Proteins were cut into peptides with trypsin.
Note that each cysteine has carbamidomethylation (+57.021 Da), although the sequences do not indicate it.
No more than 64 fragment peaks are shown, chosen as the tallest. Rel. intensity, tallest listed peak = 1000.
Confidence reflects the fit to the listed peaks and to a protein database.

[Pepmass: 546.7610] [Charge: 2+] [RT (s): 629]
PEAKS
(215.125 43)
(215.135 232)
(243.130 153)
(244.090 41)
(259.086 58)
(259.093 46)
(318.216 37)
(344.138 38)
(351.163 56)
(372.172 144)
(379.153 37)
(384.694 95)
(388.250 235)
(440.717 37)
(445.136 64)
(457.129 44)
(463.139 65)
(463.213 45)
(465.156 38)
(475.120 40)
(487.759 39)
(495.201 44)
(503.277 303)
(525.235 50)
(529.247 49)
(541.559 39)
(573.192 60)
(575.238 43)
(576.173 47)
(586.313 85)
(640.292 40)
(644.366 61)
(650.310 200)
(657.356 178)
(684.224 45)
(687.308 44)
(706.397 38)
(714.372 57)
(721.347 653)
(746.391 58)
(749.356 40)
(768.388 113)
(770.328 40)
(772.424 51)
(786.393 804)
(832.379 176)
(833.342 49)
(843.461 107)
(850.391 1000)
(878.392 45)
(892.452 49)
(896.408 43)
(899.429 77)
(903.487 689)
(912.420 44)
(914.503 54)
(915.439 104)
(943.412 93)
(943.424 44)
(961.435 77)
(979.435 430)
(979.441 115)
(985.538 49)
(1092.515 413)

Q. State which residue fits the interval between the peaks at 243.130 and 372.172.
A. gap=129.042; residue=glutamate (E); residue mass=129.043

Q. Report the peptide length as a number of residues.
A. Its length is 10 residues.

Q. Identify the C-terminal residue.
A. K = lysine.

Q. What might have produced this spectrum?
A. LEEAM(ox)DAGIK
Confidence in the match: secure
Other candidates: none in contention

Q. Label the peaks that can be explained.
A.
- a(2), 215.135
- b(2), 243.130
- int(DAG), 244.090
- b(3), 372.172
- y(4), 388.250
- y(5), 503.277
- y(6)-CH4SO, 586.313
- y(6), 650.310
- y(7), 721.347
- y(8)-CH4SO, 786.393
- y(8)-H2O, 832.379
- y(8), 850.391
- y(9), 979.441
- precursor, 1092.515

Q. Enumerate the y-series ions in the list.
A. y4, y5, y6, y7, y8 and y9.